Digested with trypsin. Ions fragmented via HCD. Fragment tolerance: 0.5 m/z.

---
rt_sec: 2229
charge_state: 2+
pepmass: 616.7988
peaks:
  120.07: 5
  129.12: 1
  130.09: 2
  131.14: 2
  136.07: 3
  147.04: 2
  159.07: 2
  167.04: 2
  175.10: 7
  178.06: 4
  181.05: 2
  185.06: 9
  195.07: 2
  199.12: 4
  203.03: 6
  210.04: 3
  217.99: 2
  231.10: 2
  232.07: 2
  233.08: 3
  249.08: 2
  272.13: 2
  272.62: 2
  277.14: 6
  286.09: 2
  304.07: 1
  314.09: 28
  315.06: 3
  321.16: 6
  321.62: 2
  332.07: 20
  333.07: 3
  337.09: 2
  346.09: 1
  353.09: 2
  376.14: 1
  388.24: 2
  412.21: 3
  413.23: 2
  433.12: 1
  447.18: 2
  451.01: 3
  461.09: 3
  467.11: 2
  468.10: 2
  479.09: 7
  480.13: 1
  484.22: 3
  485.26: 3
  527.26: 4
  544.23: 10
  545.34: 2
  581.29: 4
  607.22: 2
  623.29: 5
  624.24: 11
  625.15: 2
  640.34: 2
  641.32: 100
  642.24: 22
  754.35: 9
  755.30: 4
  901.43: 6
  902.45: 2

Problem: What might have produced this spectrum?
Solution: DSEFIPPSANR, probability 99%

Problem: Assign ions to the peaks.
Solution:
447.18 → y4
544.23 → y5
272.62 → y5²⁺
641.32 → y6
321.16 → y6²⁺
754.35 → y7
901.43 → y8
203.03 → b2
332.07 → b3
479.09 → b4
527.26 → y5-NH3
623.29 → y6-H2O
624.24 → y6-NH3
185.06 → b2-H2O
314.09 → b3-H2O
461.09 → b4-H2O
120.07 → Imm-F
480.13 → b4+i
545.34 → y5+i
625.15 → y6-NH3+i
642.24 → y6+i
755.30 → y7+i
902.45 → y8+i

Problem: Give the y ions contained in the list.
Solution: y4, y5, y6, y7 and y8.